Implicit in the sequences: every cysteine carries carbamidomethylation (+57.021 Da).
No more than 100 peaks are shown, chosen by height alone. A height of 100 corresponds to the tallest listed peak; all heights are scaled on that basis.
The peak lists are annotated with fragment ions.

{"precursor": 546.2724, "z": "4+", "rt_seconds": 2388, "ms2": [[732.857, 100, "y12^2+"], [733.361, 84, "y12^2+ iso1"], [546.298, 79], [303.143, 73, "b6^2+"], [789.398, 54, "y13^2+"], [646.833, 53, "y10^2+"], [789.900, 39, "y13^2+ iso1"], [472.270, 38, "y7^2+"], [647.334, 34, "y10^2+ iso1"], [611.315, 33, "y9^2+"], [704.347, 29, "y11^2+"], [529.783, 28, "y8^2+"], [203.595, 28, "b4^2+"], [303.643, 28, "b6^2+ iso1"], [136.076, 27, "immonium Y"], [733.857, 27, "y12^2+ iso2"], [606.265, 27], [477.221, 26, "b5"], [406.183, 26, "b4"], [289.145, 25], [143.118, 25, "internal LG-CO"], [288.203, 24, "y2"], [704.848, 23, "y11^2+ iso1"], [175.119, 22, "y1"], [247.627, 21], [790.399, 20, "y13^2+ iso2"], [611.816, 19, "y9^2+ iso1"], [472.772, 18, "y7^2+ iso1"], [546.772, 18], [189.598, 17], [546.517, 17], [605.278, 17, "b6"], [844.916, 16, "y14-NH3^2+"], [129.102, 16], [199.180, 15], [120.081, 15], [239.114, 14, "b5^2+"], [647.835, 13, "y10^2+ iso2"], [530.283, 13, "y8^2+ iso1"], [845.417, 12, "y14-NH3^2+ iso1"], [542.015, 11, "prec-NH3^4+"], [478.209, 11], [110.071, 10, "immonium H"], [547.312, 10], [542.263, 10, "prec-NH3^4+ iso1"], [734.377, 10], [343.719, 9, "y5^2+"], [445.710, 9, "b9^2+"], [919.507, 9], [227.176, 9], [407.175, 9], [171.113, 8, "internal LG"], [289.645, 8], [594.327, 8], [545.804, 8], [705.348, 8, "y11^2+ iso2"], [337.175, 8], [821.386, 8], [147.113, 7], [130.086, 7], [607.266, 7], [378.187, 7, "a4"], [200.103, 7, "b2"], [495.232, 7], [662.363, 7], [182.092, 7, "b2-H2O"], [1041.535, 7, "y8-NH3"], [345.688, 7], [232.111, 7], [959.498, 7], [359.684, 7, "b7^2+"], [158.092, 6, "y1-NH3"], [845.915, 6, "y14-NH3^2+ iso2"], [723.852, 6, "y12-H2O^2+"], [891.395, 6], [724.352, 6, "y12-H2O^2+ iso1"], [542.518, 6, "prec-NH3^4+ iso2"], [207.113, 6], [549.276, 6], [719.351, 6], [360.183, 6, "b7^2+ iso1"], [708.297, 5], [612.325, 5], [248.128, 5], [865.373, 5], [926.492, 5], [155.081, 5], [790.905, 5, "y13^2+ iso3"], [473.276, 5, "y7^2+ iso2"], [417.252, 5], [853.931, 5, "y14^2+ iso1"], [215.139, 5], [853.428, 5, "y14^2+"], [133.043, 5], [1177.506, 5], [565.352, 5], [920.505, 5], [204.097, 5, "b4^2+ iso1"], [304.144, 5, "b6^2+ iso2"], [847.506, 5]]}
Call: QAS(-h2o)HAQLGDAYDQEIRELR
Probability: 0.80
Lower-ranked matches: other (prob. 0.20)
Precursor neutral mass: 2181.060 Da

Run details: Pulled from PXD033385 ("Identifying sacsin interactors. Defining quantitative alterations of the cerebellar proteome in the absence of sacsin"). Species in the dataset: Homo sapiens and Mus musculus. Recorded for this sample: strain: C57BL/6; material: cerebellum; genotype: wild type; extract: whole tissue lysate (8 M urea); method: Orbitrap Exploris 480. Digestion protease: trypsin. Peptides were fragmented with HCD.